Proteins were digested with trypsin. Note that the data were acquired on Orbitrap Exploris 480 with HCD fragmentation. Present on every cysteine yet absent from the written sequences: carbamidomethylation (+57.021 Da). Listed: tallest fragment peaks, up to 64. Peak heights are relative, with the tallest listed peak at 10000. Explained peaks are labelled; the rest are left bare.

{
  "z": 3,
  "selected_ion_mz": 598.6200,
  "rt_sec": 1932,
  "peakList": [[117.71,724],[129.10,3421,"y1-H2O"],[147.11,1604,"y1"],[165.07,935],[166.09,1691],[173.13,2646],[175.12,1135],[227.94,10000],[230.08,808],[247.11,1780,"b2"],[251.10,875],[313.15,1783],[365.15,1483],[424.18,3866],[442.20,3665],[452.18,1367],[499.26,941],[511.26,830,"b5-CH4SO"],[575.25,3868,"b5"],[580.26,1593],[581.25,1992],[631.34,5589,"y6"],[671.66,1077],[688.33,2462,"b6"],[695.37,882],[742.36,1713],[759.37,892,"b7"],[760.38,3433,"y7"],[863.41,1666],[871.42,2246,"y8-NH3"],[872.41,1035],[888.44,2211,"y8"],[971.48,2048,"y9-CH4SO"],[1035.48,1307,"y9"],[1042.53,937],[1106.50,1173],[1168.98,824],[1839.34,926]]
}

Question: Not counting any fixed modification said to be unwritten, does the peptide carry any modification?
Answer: Reportable modification: yes; oxidation on M2 and oxidation on M8.

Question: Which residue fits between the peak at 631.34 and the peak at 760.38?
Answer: Subtraction gives 129.04, which matches the residue mass of glutamate (E) (129.04).

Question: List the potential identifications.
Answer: VM(ox)VDNLAM(ox)QEGQEGIK
Chance of being right: 99%
Other contenders: none

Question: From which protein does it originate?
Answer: Enoyl-CoA hydratase domain-containing protein 3, mitochondrial (Echdc3, A0AAX6PLG8, Heterocephalus glaber), residues 273 to 288.

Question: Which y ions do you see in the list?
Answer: y1, y6, y7, y8 and y9.

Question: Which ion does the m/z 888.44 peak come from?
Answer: Peak at m/z 888.44, assigned y8: the last 8 residues (QEGQEGIK), charge 1+.

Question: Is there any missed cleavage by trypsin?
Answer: None.